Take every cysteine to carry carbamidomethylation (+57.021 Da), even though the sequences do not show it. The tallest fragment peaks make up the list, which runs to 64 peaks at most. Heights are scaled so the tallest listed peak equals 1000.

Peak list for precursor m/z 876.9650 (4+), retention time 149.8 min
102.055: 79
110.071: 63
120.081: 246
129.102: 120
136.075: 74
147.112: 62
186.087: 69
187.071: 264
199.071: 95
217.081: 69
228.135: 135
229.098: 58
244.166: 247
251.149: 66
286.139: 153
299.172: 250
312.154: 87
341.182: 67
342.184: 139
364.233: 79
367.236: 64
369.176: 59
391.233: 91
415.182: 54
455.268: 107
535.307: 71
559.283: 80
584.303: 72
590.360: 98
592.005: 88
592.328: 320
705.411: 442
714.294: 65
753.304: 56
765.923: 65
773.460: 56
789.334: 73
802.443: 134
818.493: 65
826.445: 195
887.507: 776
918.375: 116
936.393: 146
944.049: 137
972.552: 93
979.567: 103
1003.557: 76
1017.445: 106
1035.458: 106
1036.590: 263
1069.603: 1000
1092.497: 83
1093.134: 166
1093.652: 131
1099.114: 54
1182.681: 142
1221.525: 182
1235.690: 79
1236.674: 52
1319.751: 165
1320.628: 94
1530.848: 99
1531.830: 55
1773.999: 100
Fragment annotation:
ion	m/z
y1	147.112
y2	244.166
y3	391.233
y5	590.360
y7	802.443
y9	972.552
y10	1069.603
y10++	535.307
y11	1182.681
y12	1319.751
y14++	773.460
y16	1773.999
y16++	887.507
y16+++	592.005
y17++	944.049
y18++	979.567
y19++	1036.590
y20++	1093.134
y23++	1235.690
b2	217.081
b8	789.334
b9	936.393
b10	1035.458
b11	1092.497
b12	1221.525
y1-H2O	129.102
b2-H2O	199.071
b3-H2O	312.154
b4-H2O	369.176
b7-H2O	714.294
b9-H2O	918.375
b10-H2O	1017.445
a1	102.055
int(NA)	186.087
int(GE)	187.071
int(LN)	228.135
int(PM)	229.098
int(LH)	251.149
int(VGE)	286.139
int(LNA)	299.172
int(PDK)	341.182
int(IPM)	342.184
int(LLH)	364.233
int(LGED)	415.182
int(IPML)	455.268
int(PDKAF)	559.283
int(PMLLH)	592.328
int(PMLLHI)	705.411
immonium H	110.071
immonium F	120.081
Best hit: ESLGEDTGFVGEVLNAIPMLLHIPGLPDKAFPK [99%]
Modified residues: none | Explained intensity: 87% | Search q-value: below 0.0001 | Residues whose order the peaks leave open: E1-S2, L3-G8, P18-M19, G25-L26, P27-D28, K29-A30

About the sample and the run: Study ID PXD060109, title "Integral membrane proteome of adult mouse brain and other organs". organism=Mus musculus. Protease used: trypsin.